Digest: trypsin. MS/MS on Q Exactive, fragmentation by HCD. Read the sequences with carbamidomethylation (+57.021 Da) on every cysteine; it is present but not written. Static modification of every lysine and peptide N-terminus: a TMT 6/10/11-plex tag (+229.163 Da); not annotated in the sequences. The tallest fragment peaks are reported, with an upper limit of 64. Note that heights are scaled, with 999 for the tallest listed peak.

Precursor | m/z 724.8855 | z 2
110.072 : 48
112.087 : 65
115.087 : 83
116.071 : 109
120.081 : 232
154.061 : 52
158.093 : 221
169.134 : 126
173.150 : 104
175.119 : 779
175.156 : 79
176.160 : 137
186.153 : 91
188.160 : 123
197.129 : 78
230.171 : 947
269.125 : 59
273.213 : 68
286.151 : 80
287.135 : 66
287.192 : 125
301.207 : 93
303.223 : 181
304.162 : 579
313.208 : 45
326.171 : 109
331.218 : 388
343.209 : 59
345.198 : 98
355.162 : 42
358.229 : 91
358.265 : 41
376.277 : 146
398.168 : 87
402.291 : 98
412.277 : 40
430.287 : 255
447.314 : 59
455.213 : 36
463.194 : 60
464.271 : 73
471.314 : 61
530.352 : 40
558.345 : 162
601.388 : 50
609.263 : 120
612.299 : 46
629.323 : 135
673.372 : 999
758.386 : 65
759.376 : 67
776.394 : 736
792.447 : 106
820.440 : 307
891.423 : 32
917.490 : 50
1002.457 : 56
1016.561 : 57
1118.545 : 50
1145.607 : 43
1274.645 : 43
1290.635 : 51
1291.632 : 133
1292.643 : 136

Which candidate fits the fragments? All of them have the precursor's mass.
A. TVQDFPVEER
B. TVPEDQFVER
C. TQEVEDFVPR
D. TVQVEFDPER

Choice A (TVQDFPVEER).

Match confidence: 0.99
Marked peaks: 112.09 [immonium R-NH3], 120.08 [immonium F], 158.09 [y1-NH3], 169.13 [internal PV-CO], 175.12 [y1], 197.13 [internal PV], 230.17 [intact tag], 286.15 [y2-H2O], 287.14 [y2-NH3], 303.22 [a1], 304.16 [y2], 326.17 [internal PVE], 331.22 [b1], 402.29 [a2], 412.28 [b2-H2O], 430.29 [b2], 455.21 [internal PVEE], 530.35 [a3], 558.35 [b3], 612.30 [y5-NH3], 629.32 [y5], 673.37 [b4], 758.39 [y6-H2O], 776.39 [y6], 792.45 [a5], 820.44 [b5], 891.42 [y7], 917.49 [b6], 1002.46 [y8-NH3], 1016.56 [b7], 1118.55 [y9], 1145.61 [b8], 1274.65 [b9]